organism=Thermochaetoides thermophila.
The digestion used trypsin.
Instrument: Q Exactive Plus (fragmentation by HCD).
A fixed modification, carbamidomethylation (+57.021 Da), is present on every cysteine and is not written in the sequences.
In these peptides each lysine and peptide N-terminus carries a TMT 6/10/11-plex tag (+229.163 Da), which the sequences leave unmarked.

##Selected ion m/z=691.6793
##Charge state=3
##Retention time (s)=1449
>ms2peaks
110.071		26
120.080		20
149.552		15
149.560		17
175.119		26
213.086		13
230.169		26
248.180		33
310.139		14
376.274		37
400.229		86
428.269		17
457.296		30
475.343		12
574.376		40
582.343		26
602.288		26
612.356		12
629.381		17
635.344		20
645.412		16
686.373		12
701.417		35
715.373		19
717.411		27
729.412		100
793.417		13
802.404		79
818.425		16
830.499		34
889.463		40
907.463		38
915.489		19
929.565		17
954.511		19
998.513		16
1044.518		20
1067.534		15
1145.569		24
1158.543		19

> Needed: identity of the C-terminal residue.
Arginine (R)

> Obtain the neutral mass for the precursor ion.
First m/z − 1.00728, then × 3: 2072.016 Da.

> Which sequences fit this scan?
PTPGFPDGCISLSDPQR - almost certain

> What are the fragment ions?
* 729.41 = b5
* 400.23 = y3
* 802.40 = y7
* 701.42 = a5
* 602.29 = y5
* 175.12 = y1
* 582.34 = b4
* 230.17 = intact tag
* 120.08 = imm(F)
* 915.49 = y8
* 715.37 = y6
* 1158.54 = b9
* 428.27 = b2
* 998.51 = b8
* 213.09 = internal-PD

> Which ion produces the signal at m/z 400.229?
Ion: y3. m/z: 400.229. Corresponds to the last 3 residues (PQR), charge 1+.